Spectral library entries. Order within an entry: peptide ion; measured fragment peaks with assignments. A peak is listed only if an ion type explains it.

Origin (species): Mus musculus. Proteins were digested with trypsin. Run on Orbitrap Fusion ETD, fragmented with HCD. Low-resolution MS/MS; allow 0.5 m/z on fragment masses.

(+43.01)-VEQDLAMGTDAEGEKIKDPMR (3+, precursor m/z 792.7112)
(143.1 0.19) b1;
(175.1 0.07) y1;
(244.1 0.08) a2;
(272.2 0.08) b2;
(403.2 0.63) y3;
(404.2 0.13) y3 isotope;
(515.2 0.21) b4;
(516.3 0.08) b4 isotope;
(628.3 0.15) b5 or y5-H2O;
(637.5 0.18) y11++;
(646.5 0.08) y5;
(695.0 0.07) y12++;
(699.2 0.11) b6;
(739.5 0.07) y20-H2O+++;
(759.4 0.07) y6;
(774.2 0.76) y14++;
(787.1 0.15) prec-H2O+++;
(830.6 0.09) y15-H2O++ or b7;
(839.7 0.85) y15++;
(875.2 1.00) y16++;
(922.4 0.07) y17-H2O++;
(931.8 0.44) y17++;
(989.2 0.67) y18++;
(1052.9 0.10) y19++;
(1073.6 0.10) y9;
(1117.8 0.24) y20++
Match probability: 85%